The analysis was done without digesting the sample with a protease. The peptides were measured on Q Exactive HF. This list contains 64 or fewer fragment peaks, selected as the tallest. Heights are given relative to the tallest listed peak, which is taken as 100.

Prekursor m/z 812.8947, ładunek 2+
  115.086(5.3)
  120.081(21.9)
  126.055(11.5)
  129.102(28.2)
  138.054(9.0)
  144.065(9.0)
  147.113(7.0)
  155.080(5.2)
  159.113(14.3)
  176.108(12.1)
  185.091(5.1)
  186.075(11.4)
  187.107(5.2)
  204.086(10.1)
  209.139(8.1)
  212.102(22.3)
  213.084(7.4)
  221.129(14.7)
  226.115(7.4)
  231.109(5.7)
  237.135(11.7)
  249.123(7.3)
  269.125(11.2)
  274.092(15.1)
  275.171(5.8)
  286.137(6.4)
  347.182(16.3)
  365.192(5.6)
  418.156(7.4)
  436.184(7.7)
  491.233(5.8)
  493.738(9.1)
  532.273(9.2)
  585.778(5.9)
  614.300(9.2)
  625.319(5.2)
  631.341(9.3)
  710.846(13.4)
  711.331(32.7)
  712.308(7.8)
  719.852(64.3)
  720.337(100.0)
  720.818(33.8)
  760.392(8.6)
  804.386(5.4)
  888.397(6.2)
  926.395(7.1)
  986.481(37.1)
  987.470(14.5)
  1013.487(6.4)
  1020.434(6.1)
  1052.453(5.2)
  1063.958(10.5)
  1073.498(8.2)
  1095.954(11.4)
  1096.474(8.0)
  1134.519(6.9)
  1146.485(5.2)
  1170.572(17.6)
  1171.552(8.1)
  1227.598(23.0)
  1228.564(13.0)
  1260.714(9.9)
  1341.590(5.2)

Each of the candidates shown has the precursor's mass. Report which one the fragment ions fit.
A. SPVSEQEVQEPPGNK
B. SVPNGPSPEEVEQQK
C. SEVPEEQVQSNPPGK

SVPNGPSPEEVEQQK, option B.

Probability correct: 99%
Labelled peaks: y1-H2O (129.102), y1 (147.113), a2 (159.113), b2 (187.107), PNG internal (269.125), y2 (275.171), y8 2+ (493.738), y4 (532.273), y10 2+ (585.778), y11 2+ (614.300), y5 (631.341), y13-H2O 2+ (710.846), y13-NH3 2+ (711.331), y13 2+ (719.852), y6 (760.392), parent-NH3 2+ (804.386), y8 (986.481), y9 (1073.498), y10 (1170.572), y11 (1227.598)